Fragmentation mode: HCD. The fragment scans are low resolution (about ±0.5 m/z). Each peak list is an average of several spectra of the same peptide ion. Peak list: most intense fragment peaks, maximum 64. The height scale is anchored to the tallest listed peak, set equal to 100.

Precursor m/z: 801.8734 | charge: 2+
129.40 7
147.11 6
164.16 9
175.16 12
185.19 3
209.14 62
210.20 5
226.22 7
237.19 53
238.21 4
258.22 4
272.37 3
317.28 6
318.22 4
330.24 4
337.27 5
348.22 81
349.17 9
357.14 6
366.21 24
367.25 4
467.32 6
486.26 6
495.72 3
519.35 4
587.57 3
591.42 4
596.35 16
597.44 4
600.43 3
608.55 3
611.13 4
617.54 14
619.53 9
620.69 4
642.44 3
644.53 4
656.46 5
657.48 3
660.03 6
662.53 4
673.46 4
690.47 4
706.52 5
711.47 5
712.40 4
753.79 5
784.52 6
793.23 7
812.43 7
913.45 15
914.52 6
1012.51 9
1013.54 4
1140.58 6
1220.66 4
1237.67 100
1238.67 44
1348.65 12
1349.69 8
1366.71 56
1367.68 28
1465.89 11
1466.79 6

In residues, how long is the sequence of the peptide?
13 amino acid residues.

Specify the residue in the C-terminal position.
Residue: arginine (R).

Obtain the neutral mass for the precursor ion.
Result 1601.732 Da; calc: (m/z − 1.00728) × 2.

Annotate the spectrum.
175.16: y1 +R | 467.32: y3 +YE | 596.35: y4 +E | 711.47: y5 +D | 812.43: y6 +T | 913.45: y7 +T | 1012.51: y8 +V | 1140.58: y9 +Q | 1237.67: y10 +P | 619.53: y10++ | 1366.71: y11 +E | 1465.89: y12 +V | 237.19: b2 +HV | 366.21: b3 +E | 591.42: b5 +PQ | 690.47: b6 +V | 1220.66: y10-NH3 | 1348.65: y11-H2O | 348.22: b3-H2O | 673.46: b6-NH3 | 209.14: a2 | 367.25: b3 isotope | 597.44: y4 isotope | 914.52: y7 isotope | 1013.54: y8 isotope | 1238.67: y10 isotope | 1367.68: y11 isotope | 1466.79: y12 isotope

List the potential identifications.
1. HVEPQVTTDEYER, probability 0.99

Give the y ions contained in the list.
y1, y3, y4, y5, y6, y7, y8, y9, y10, y11 and y12.

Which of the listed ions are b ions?
b2, b3, b5 and b6.

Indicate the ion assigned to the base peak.
The identity of the m/z 1237.67 peak is y10: the last 10 residues (PQVTTDEYER), charge 1+.

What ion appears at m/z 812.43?
The ion observed at m/z 812.43 is y6. It represents the last 6 residues (TDEYER), charge 1+.